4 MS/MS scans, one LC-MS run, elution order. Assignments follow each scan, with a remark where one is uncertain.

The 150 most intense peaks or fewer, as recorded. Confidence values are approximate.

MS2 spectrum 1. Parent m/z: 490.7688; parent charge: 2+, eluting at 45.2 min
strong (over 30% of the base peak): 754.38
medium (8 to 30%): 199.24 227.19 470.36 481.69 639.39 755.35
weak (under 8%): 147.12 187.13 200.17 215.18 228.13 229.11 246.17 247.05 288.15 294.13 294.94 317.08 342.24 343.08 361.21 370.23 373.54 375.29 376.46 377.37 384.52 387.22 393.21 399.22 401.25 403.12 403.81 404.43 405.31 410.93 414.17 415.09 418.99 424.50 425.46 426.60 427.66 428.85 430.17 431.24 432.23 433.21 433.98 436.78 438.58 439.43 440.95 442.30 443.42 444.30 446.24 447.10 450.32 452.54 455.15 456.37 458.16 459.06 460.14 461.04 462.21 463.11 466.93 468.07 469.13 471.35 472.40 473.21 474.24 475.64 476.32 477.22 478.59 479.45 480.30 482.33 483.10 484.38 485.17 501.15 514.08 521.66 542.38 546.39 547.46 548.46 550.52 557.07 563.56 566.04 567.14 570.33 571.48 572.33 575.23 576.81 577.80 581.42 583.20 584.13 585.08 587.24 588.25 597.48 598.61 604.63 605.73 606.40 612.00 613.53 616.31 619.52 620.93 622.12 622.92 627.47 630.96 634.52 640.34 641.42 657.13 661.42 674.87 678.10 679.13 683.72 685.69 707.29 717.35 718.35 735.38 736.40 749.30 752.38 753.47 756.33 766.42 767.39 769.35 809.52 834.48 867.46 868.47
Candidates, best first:
1) LLDYTEVK | 0.99
Precursor mass error: +0.4 ppm
Share of listed intensity explained: 50%
Identified fragments: 199.24 [a2] | 227.19 [b2] | 246.17 [y2] | 342.24 [b3] | 476.32 [y4] | 481.69 [precursor-H2O++] | 639.39 [y5] | 640.34 [y5 isotope] | 735.38 [b6] | 754.38 [y6] | 755.35 [y6 isotope] | 834.48 [b7] | 867.46 [y7] | 868.47 [y7 isotope]

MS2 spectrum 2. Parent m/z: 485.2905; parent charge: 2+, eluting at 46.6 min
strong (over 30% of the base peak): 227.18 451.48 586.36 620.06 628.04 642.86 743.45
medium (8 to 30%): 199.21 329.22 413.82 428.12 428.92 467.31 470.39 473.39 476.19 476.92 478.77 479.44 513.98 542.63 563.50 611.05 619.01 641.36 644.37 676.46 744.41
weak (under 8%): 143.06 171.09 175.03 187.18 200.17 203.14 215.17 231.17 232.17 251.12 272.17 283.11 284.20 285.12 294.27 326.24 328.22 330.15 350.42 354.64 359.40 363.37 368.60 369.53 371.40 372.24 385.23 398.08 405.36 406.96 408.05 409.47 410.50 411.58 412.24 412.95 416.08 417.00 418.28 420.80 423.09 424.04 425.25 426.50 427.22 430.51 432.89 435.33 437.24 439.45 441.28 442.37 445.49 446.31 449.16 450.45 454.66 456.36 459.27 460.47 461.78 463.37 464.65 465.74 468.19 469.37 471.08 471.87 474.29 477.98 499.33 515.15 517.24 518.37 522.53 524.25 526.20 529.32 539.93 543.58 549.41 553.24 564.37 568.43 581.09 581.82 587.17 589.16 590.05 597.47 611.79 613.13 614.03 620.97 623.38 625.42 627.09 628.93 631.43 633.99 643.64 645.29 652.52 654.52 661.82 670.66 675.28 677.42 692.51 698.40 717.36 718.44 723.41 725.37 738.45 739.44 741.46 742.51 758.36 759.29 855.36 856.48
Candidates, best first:
1) LLVDTVGPR | 0.99
Precursor mass error: +1.0 ppm
Share of listed intensity explained: 30%
Identified fragments: 199.21 [a2] | 227.18 [b2] | 272.17 [y2] | 326.24 [b3] | 329.22 [y3] | 428.92 [y8++] | 441.28 [b4] | 476.19 [precursor-H2O++] | 529.32 [y5] | 623.38 [b6-H2O] | 641.36 [b6] | 644.37 [y6] | 645.29 [y6 isotope] | 698.40 [b7] | 743.45 [y7] | 744.41 [y7 isotope] | 856.48 [y8]

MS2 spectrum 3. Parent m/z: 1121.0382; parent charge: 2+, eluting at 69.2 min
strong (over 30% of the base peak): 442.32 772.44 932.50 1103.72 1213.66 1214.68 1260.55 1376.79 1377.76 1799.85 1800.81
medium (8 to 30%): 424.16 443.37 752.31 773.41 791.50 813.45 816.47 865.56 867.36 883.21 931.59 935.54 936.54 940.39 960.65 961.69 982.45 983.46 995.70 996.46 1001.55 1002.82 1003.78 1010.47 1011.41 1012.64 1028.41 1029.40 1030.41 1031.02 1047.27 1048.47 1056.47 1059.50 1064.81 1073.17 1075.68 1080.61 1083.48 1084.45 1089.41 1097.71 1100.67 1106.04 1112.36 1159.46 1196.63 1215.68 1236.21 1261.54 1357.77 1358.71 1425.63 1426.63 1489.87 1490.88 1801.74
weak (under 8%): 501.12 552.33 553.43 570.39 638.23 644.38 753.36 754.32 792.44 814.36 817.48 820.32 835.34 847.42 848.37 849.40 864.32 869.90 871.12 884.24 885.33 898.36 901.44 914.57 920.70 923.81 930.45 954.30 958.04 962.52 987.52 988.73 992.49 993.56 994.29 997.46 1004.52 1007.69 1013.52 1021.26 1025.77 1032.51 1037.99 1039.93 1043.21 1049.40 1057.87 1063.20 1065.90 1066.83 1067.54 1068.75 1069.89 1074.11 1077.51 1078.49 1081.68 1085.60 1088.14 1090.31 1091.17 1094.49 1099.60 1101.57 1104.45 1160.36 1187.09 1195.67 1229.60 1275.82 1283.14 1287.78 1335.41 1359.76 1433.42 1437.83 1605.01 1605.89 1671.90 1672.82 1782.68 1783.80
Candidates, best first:
1) FSQNC(cam)DIYPGKDFVQPPTK | 0.99
Precursor mass error: +2.1 ppm
Share of listed intensity explained: 38%
Identified fragments: 442.32 [y4] | 443.37 [y4 isotope] | 552.33 [y5-H2O] | 553.43 [y5-NH3] | 570.39 [y5] | 752.31 [b6] | 816.47 [y7] | 817.48 [y7 isotope] | 847.42 [b7-H2O] | 848.37 [b7-NH3] | 883.21 [y15++] | 914.57 [y8-NH3] | 931.59 [y8] | 1010.47 [b8-H2O] | 1011.41 [b8-NH3] | 1028.41 [b8] | 1059.50 [y9] | 1099.60 [y10-NH3] | 1112.36 [precursor-H2O++] | 1195.67 [y11-H2O] | 1196.63 [y11-NH3] | 1213.66 [y11] | 1214.68 [y11 isotope] | 1358.71 [y12-H2O] | 1376.79 [y12] | 1377.76 [y12 isotope] | 1425.63 [b12] | 1426.63 [b12 isotope] | 1489.87 [y13] | 1490.88 [y13 isotope] | 1671.90 [b14] | 1672.82 [b14 isotope] | 1799.85 [b15] | 1800.81 [b15 isotope]

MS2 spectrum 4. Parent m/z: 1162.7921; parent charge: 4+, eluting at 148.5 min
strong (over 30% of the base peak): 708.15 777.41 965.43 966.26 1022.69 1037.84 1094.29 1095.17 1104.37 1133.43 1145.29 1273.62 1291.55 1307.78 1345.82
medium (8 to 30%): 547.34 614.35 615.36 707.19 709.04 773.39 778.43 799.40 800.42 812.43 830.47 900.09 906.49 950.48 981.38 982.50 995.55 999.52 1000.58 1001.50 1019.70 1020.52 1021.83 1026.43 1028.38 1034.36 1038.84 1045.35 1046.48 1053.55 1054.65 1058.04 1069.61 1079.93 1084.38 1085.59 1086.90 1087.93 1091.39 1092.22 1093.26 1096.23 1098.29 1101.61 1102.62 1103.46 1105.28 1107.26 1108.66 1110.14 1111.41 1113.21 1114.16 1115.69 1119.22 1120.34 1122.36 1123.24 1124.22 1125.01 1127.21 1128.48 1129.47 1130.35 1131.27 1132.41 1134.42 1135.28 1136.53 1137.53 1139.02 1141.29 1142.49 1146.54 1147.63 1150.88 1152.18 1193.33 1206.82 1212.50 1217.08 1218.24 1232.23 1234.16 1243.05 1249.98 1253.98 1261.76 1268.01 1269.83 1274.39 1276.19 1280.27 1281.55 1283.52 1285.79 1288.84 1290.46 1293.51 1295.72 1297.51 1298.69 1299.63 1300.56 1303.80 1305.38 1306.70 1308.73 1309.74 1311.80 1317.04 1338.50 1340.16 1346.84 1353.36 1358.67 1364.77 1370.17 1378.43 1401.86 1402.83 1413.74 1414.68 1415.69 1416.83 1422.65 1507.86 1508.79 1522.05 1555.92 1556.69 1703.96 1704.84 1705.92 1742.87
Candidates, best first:
1) TIQTIC(cam)LPSMYNDPQFGTSC(cam)EITGFGKENSTDYLYPEQLK via the M+2 peak | 0.65
Identified fragments: 614.35 [y5] | 615.36 [y5 isotope] | 777.41 [y6] | 778.43 [y6 isotope] | 830.47 [b7] | 1053.55 [y8] | 1291.55 [b11-NH3] | 1422.65 [b12]

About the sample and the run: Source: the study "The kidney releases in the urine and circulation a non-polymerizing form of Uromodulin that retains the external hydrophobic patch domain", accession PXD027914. The specimen is from Homo sapiens. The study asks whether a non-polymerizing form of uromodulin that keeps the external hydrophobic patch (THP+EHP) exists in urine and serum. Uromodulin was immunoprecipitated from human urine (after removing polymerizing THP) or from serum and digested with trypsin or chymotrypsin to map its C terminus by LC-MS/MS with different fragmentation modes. Conditions of this sample: method: Orbitrap Fusion Lumos, trypsin digest, CID. Proteins were proteolysed with trypsin. Fragmentation | CID. Fragment m/z values are accurate only to about 0.5.